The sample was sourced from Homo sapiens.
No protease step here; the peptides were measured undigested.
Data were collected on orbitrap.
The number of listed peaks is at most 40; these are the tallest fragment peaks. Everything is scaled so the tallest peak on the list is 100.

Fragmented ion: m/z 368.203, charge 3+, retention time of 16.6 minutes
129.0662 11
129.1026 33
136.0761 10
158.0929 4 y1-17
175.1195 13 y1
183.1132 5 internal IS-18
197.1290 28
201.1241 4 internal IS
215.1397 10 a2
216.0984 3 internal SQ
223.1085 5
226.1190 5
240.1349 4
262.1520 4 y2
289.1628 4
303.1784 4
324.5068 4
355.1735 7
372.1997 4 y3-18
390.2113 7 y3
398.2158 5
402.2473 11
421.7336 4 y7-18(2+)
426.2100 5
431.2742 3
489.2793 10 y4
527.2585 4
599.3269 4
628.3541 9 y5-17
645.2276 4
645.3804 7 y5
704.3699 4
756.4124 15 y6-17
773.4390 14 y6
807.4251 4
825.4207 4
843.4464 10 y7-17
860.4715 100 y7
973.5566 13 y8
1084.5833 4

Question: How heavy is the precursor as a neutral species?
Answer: 1101.587 Da, calculated as (m/z − 1.00728) × 3.

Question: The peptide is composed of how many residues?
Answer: Residue count: 9.

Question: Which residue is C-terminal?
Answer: Arginine, written R.

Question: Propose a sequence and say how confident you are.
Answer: EISQRVQSR [99%]

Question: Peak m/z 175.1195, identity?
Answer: Ion y1 is the peak at m/z 175.1195: the last residue (R), charge 1+.

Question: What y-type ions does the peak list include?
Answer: y1, y2, y3, y4, y5, y6, y7 and y8.